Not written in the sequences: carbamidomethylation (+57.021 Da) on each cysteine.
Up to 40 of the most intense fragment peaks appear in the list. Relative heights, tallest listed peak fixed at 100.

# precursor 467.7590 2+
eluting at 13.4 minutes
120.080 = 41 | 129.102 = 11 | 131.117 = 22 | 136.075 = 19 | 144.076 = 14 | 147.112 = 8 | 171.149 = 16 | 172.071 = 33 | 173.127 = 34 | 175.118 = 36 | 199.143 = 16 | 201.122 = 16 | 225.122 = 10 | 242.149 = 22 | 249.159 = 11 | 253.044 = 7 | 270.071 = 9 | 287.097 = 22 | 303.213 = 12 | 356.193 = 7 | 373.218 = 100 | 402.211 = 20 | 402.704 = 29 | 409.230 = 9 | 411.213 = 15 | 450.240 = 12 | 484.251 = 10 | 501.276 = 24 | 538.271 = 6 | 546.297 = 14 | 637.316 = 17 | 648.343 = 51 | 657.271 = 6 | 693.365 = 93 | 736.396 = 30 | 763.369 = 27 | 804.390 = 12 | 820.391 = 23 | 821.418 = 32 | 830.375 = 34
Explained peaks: y1 at 175.118, y2 at 303.213, y4 at 546.297, y5 at 693.365, y6 at 821.418, y6^2 at 411.213, b2 at 242.149, y6-NH3 at 804.390, y6-H2O^2 at 402.211, y6-NH3^2 at 402.704, b2-NH3 at 225.122, immonium F at 120.080
Possible sequences:
  IQFNEKR [98%]
Mods: none
Chemical formula: C41H67N13O12
Theoretical neutral mass: 933.5032 Da
Precursor error: +0.2 ppm
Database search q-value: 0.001
Protein: Laminin subunit beta-1 (lam-1, O44565)
Protein's organism: Caenorhabditis elegans

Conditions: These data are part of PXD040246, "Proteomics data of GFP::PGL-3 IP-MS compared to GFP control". Source species: Caenorhabditis elegans. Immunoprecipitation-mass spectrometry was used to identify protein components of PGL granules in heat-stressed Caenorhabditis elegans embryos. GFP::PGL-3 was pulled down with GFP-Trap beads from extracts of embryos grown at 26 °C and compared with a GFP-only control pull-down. Enzyme used for proteolysis: trypsin. How were the spectra acquired? On Orbitrap Exploris 480, using HCD.